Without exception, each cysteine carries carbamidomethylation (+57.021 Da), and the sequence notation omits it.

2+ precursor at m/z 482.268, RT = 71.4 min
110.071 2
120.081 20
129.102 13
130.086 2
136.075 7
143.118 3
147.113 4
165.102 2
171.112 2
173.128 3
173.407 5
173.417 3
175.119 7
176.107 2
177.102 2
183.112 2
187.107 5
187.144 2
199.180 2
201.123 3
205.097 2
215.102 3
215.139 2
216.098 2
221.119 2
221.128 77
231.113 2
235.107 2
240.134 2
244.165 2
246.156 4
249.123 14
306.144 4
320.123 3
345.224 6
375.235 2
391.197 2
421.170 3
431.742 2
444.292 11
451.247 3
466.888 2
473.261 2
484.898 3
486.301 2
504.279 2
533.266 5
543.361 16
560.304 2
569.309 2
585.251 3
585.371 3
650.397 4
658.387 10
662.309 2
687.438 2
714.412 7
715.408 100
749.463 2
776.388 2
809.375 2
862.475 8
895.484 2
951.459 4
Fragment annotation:
715.408 y7+
221.128 a2+
120.081 immonium F
543.361 y5+
249.123 b2+
444.292 y4+
658.387 y6+
862.475 y8+
175.119 y1+
345.224 y3+
187.107 DV-CO internal
306.144 b3+
143.118 VA-CO internal
215.102 DV internal
320.123 FGD internal
421.170 b4+
473.261 precursor-H2O++
431.742 y8++
177.102 FG-CO internal
205.097 FG internal
231.113 b2-H2O+
171.112 VA internal
Putative peptide: TFGDVVAVR [almost certain]
Share of listed intensity explained: 71%; Bonds covered: 7 of 8; From protein: Fatty acid-binding protein, brain (FABP7, O15540); Protein positions: 119-127

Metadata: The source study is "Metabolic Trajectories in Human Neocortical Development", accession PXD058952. Source organism: Homo sapiens. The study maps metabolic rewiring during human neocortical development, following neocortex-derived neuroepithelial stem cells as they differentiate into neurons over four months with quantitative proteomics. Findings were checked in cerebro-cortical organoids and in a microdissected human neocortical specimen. The digest was prepared with trypsin. The measurements used Orbitrap Fusion as the mass spectrometer and HCD for fragmentation.